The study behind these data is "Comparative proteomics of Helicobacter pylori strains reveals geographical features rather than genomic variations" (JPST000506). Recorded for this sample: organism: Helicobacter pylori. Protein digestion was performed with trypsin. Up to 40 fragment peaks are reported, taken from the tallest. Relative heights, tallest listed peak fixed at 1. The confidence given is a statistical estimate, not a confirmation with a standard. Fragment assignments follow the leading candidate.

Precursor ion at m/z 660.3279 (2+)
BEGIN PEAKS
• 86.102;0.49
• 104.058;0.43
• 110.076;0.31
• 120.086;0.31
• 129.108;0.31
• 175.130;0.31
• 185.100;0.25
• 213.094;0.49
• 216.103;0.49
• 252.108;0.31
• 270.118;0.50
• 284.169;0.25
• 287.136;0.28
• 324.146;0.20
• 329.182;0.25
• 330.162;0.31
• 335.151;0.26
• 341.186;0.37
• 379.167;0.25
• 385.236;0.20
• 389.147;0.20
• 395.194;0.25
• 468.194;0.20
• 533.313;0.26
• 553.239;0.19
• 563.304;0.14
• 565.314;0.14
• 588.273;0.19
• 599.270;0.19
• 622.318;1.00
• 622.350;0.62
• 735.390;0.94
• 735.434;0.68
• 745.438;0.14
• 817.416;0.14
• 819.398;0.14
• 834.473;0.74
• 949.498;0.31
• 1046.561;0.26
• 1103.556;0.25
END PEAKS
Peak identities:
| m/z | ion |
|---|---|
| 565.314 | y4 |
| 622.318 | y5 +G |
| 735.434 | y6 +L |
| 834.473 | y7 +V |
| 949.498 | y8 +D |
| 1046.561 | y9 +P |
| 1103.556 | y10 +G |
| 817.416 | y7-NH3 |
Sequence: TDGPDVLGYNLR 99%
Chemical formula: C57H90N16O20; Precursor error: -7.9 ppm; Explained intensity: 26%; Cleavages seen: 7 of 11; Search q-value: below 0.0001; Observed mass: 1318.641 Da; Residues the ladder does not order: T1-D2, Y9-R12